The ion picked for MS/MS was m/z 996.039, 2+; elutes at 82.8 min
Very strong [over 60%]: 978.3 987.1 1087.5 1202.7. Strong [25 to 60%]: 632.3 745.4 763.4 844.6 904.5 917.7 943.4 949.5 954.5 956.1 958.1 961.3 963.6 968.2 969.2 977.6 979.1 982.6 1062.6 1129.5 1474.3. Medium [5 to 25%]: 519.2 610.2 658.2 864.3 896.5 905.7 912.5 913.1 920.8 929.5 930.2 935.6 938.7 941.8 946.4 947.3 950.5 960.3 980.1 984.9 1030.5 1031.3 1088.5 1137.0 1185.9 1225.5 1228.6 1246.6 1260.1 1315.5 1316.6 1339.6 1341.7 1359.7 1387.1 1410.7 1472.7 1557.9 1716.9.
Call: SAYIQLLDGSVVLLDEGAK
Certainty: 99%
Mods: none
Elemental formula: C89H147N21O30
Bond coverage: 7 of 18
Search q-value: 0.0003
Peak labels: 519.2 y5; 632.3 y6; 745.4 y7; 844.6 y8; 1087.5 y11; 1202.7 y12; 904.5 b8; 1246.6 b12; 1359.7 b13; 1472.7 b14; 1716.9 b16; 1410.7 y14-H2O; 1129.5 b11-H2O; 1228.6 b12-H2O; 1341.7 b13-H2O; 658.2 b6-H2O or y13 2+; 943.4 y9 or b9-H2O; 1030.5 y10 or b10-H2O; 987.1 prec-H2O 2+; 1088.5 y11 M+1

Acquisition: The digest was prepared with trypsin. Ions fragmented via CID. The fragment scans are low resolution (about ±0.5 m/z).